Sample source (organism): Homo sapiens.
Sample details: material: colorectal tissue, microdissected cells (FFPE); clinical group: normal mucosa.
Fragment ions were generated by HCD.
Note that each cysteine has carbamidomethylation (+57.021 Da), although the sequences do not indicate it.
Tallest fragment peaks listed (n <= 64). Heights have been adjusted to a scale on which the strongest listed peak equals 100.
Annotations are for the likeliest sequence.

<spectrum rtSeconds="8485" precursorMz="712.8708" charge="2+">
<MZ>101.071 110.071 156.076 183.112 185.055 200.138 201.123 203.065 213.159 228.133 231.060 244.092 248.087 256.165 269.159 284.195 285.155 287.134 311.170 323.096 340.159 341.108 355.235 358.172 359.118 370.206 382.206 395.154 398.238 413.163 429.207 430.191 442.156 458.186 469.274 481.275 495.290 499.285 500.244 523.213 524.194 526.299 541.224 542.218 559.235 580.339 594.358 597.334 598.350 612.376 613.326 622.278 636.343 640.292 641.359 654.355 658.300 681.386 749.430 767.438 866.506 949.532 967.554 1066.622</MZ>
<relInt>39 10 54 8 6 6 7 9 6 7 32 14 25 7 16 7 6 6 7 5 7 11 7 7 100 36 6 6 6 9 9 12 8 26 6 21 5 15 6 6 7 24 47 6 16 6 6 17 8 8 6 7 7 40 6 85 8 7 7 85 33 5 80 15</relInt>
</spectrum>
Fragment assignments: 156.076 is y1, 269.159 is y2, 370.206 is y3, 469.274 is y4, 526.299 is y5, 597.334 is y6, 654.355 is y7, 767.438 is y8, 866.506 is y9, 967.554 is y10, 1066.622 is y11, 231.060 is b2, 359.118 is b3, 458.186 is b4, 559.235 is b5, 658.300 is b6, 636.343 is y7-H2O, 749.430 is y8-H2O, 341.108 is b3-H2O, 541.224 is b5-H2O, 640.292 is b6-H2O, 203.065 is a2, 430.191 is a4, 183.112 is int. VT-H2O, 200.138 is int. QV-CO, 201.123 is int. VT, 213.159 is int. VI, 228.133 is int. QV, 244.092 is int. DQ, 285.155 is int. GAGV, 101.071 is imm Q, 110.071 is imm H
Assignment: DDQVTVIGAGVTLH
Assignment confidence: 0.99
Mods: none; Molecular formula: C61H101N17O22; Calculated mass: 1423.7307 Da; Precursor error: -2.6 ppm; Share of listed intensity explained: 77%; Residues the ladder does not order: none